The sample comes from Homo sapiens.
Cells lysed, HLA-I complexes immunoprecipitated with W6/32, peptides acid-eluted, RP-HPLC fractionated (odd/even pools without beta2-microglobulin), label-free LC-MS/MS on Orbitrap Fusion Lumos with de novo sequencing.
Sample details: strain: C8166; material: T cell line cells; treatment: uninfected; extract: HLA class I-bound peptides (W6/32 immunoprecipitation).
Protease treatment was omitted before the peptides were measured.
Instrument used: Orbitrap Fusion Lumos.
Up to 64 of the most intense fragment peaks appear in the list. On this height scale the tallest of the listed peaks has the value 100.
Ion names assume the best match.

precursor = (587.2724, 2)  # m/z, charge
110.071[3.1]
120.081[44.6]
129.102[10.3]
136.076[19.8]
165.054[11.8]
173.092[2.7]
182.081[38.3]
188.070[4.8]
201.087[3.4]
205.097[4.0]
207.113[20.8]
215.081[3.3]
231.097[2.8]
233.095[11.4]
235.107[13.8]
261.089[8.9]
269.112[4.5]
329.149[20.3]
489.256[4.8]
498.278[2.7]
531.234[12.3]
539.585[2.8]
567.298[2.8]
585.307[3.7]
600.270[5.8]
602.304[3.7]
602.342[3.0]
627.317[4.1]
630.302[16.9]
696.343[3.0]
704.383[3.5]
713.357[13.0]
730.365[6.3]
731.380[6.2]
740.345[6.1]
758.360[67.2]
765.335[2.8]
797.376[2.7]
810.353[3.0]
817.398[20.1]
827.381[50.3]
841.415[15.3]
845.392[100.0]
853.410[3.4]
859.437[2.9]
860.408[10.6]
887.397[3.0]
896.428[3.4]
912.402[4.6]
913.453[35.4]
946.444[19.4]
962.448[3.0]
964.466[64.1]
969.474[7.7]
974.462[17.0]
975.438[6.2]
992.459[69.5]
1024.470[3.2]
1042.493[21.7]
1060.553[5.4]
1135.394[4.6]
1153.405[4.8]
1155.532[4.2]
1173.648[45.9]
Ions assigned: y1 182.081; y2 329.149; y7 913.453; y8 1042.493; b2 261.089; b4 531.234; b5 630.302; b6 758.360; b7 845.392; b8 992.459; y7-NH3 896.428; b6-H2O 740.345; b7-H2O 827.381; b8-NH3 975.438; a2 233.095; a5 602.304; a6 730.365; a7 817.398; a8 964.466; internal-SF-CO 207.113; internal-SF 235.107; internal-NRVQ 498.278; F immonium 120.081; Y immonium 136.076
Top hit: MENRVQSFY
Match confidence: 99%
Modified residues: none; Explained intensity: 71%; Species: Homo sapiens; Order not fixed by the main ion series: N3-R4